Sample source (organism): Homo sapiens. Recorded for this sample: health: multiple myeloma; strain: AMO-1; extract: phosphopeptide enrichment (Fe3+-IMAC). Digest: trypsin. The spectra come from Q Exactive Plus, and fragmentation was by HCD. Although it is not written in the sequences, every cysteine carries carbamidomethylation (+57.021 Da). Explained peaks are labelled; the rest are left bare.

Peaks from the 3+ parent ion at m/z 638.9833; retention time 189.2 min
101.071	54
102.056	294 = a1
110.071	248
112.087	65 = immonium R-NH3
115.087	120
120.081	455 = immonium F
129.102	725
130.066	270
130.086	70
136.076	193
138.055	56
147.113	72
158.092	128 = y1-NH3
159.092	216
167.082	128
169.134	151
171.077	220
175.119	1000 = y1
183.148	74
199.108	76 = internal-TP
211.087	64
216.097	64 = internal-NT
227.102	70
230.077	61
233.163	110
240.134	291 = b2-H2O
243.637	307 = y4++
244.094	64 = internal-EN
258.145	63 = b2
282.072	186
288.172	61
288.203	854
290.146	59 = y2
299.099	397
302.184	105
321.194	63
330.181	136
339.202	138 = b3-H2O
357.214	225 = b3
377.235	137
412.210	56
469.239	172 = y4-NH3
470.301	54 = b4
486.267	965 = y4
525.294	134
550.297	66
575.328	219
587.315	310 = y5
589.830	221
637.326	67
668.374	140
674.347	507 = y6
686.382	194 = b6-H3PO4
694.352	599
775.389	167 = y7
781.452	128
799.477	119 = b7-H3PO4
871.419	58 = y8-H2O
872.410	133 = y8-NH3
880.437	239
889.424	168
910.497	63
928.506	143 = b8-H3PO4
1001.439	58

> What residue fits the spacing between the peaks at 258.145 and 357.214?
Spacing 99.069 -> valine (V), residue mass 99.068.

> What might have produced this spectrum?
1. EKVIS(+79.97)FIENTSTPVDR - 0.90

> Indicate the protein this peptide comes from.
TBC1 domain family member 23 (TBC1D23, Q9NUY8), residues 503 to 518.